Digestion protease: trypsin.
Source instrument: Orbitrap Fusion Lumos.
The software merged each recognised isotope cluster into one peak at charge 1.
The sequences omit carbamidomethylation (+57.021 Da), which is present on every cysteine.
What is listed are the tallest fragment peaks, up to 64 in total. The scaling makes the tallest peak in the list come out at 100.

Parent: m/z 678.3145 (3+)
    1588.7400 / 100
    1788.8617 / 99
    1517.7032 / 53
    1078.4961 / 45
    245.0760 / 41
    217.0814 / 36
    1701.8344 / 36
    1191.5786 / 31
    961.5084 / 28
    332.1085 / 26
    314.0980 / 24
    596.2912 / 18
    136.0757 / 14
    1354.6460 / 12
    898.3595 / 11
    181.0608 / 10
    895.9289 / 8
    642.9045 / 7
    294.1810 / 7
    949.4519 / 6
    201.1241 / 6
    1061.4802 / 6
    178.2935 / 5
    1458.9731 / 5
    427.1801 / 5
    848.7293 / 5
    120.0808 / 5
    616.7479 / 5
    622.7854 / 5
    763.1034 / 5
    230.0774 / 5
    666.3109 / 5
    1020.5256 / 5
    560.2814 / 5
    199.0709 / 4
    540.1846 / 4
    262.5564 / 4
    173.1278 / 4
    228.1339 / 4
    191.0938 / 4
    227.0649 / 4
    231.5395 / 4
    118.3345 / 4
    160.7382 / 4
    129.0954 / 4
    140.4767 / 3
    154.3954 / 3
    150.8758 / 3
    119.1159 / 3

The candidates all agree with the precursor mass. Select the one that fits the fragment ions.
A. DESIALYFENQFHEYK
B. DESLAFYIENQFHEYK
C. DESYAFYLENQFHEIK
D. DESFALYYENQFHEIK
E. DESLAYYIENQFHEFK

DESLAYYIENQFHEFK, listed as E.

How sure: near certain
Peak labels: 294.1810 (y2) | 560.2814 (y4) | 949.4519 (y7) | 1078.4961 (y8) | 1191.5786 (y9) | 596.2912 (y9^2) | 1354.6460 (y10) | 1517.7032 (y11) | 1588.7400 (y12) | 1701.8344 (y13) | 1788.8617 (y14) | 245.0760 (b2) | 332.1085 (b3) | 227.0649 (b2-H2O) | 314.0980 (b3-H2O) | 427.1801 (b4-H2O) | 217.0814 (a2) | 173.1278 (int(SL-CO)) | 201.1241 (int(SL)) | 120.0808 (F immonium) | 136.0757 (Y immonium)